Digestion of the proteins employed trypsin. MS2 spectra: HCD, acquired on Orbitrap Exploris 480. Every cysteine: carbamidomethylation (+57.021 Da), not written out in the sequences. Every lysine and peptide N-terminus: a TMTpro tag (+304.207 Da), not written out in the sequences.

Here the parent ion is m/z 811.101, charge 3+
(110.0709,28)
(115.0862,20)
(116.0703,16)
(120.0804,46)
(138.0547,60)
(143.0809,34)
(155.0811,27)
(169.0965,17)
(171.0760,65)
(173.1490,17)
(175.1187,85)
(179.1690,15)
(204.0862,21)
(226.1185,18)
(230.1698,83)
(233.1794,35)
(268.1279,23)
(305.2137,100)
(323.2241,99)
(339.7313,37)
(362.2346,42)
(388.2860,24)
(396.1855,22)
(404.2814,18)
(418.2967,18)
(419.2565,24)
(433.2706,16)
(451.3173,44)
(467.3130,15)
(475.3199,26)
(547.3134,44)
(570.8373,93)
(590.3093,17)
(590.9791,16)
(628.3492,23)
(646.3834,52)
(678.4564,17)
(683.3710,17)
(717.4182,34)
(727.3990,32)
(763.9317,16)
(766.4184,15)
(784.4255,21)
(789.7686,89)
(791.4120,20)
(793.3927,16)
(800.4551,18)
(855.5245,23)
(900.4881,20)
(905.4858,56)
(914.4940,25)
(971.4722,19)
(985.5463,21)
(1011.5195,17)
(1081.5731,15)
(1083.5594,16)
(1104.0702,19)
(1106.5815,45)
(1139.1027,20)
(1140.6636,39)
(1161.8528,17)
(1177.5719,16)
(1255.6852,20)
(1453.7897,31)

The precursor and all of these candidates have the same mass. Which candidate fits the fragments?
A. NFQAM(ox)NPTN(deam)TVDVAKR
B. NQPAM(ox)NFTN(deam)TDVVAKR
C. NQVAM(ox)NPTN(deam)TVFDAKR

Choice C, NQVAM(ox)NPTN(deam)TVFDAKR.

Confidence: 0.99
Interpreted peaks: 175.1187 y1, 678.4564 y3, 339.7313 y3++, 1140.6636 y7, 570.8373 y7++, 1255.6852 y8, 628.3492 y8++, 1453.7897 y10, 727.3990 y10++, 784.4255 y11++, 419.2565 b1, 547.3134 b2, 646.3834 b3, 717.4182 b4, 800.4551 b5-CH4SO, 914.4940 b6-CH4SO, 789.7686 precursor-CH4SO+++, 120.0804 imm(F), 305.2137 intact tag